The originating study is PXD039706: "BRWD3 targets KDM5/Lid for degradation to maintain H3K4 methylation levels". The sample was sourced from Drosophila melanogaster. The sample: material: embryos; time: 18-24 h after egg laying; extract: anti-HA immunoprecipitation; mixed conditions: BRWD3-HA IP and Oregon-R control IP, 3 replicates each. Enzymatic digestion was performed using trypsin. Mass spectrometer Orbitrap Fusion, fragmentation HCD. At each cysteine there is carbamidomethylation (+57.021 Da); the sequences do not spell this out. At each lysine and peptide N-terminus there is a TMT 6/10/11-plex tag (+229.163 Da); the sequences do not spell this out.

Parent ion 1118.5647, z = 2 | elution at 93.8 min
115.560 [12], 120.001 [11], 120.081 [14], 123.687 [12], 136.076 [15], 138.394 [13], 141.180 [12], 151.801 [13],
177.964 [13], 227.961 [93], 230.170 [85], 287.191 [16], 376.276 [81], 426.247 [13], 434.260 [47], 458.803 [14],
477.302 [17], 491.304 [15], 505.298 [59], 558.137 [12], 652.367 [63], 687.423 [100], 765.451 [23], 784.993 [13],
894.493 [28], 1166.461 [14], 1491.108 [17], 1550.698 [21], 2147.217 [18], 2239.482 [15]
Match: GFAFIEFDDYDPVDK
Confidence: near certain, 99%
Mods: only the fixed ones; Bond coverage: 9 of 14; Precursor neutral mass: 2235.115 Da; Order not shown by the fragments: F7-D11, P12-V13
Matched peaks:
687.423 y4
230.170 tag ion
376.276 y1
652.367 b4
505.298 b3
434.260 b2
894.493 b6
765.451 b5
477.302 a3
287.191 b1
136.076 immonium Y
491.304 y2
120.081 immonium F